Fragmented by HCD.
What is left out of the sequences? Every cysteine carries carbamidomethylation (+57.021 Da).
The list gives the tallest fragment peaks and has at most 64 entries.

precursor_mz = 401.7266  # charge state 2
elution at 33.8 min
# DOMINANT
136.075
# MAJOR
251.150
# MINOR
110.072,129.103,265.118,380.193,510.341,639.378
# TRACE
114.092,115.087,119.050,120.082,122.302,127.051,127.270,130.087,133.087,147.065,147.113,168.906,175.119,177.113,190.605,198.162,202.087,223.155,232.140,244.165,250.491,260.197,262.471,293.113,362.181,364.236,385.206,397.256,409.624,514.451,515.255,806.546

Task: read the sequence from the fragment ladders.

Given a precursor m/z of 401.7266 and a charge of 2+, the neutral mass equals 801.439 Da.

In the y series, reading runs from the C-terminus and begins at water plus a proton (19.018):
y1 147.113: +128.095 = K
y2 260.197: +113.084 = L/I
y3 397.256: +137.059 = H
y4 510.341: +113.085 = L/I
y5 639.378: +129.037 = E
Mass difference, last y ion to MH+: 163.07 = Y

The matched peptide reads YELHLK and has a calculated mass of 801.438 Da. The steps do not tell L from I, so the letters chosen there are not shown by the ladders.

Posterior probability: 98%
Matched peaks: 136.075 Y immonium; 251.150 LH internal; 639.378 y5; 380.193 ELH internal; 265.118 a2; 129.103 y1-H2O; 510.341 y4; 110.072 H immonium; 223.155 LH-CO internal; 397.256 y3; 130.087 y1-NH3; 364.236 LHL internal; 147.113 y1; 362.181 ELH-H2O internal; 293.113 b2; 260.197 y2